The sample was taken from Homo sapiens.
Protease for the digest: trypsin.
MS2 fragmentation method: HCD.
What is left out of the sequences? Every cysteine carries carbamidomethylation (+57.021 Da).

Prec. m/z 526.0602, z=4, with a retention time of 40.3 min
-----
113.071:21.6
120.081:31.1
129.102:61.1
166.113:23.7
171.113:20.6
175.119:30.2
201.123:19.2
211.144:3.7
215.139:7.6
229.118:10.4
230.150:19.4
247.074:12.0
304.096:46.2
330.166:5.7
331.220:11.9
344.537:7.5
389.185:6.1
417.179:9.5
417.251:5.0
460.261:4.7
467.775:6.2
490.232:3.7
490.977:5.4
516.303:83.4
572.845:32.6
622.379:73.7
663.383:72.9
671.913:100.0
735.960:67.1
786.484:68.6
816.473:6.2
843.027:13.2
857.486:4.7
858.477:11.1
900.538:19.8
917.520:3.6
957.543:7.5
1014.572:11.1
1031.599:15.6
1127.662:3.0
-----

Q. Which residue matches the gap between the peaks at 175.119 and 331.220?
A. The two peaks differ by 156.101; this matches arginine (R), residue mass 156.101.

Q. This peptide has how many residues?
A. Residue count: 18.

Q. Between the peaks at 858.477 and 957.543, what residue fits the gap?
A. Gap 99.066: valine (V), residue mass 99.068.

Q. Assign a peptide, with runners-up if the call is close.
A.
#1 LGMDLTKVVLPTFILERR - 99%

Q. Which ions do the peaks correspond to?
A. 120.081: immonium F, 166.113: y2++, 171.113: b2, 175.119: y1, 201.123: int. DL-CO, 211.144: int. LP, 215.139: int. LT, 229.118: int. DL, 230.150: int. TK, 247.074: int. MD, 304.096: int. GMD, 330.166: int. DLT, 331.220: y2, 344.537: y8+++, 389.185: a4, 417.179: b4, 417.251: y6++, 460.261: y3, 467.775: y7++, 490.977: y12+++, 516.303: y8++, 572.845: y9++, 622.379: y10++, 663.383: y17+++, 671.913: y11++, 735.960: y12++, 786.484: y13++, 816.473: y6-NH3, 843.027: y14++, 858.477: b8, 900.538: y15++, 917.520: y7-NH3, 957.543: b9, 1014.572: y8-NH3, 1031.599: y8, 1127.662: y9-NH3

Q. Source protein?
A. Oxysterol-binding protein-related protein 9 (OSBPL9, Q96SU4), residues 384 to 401.

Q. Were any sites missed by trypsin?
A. The missed-cleavage count is 2, with no cut after K7 and R17.

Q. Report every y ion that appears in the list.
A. y1, y2, y3, y6, y7, y8, y9, y10, y11, y12, y13, y14, y15 and y17.